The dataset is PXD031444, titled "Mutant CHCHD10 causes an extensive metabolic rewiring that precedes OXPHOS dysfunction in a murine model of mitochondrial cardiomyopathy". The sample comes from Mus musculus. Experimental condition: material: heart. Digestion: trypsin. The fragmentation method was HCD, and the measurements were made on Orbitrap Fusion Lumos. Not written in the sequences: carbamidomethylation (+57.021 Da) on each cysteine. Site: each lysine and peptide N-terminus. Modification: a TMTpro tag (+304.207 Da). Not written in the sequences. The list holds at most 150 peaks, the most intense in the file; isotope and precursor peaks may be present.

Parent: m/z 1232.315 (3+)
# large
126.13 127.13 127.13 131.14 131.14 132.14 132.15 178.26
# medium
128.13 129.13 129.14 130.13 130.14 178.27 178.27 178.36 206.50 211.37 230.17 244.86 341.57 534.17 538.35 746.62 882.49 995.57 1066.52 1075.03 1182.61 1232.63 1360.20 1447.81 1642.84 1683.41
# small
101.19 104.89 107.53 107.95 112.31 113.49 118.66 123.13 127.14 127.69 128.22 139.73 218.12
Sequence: GSNTCELVFEDCKVPAANVLSQESK
Estimated confidence: 90%
Mods: only the fixed ones; Molecular formula: C140[13C]21H263N35[15N]6O52S2; Monoisotopic mass: 3693.9164 Da; Share of listed intensity explained: 58%; Bonds covered: 6 of 24; From protein: Isovaleryl-CoA dehydrogenase, mitochondrial (Ivd, Q9JHI5); Location: 248-272; Organism: Mus musculus; Neutral mass: 3693.923 Da
Interpreted peaks: reporter ion (132.14), reporter ion (131.14), reporter ion (127.13), reporter ion (127.13), reporter ion (131.14), reporter ion (132.15), reporter ion (126.13), reporter ion (128.13), reporter ion (129.14), b13^2+ (1075.03), reporter ion (130.13), reporter ion (130.14), y5 (882.49), b7 (1066.52), y6 (995.57), y2 (538.35), reporter ion (129.13), y11 (1447.81), reporter ion (127.14)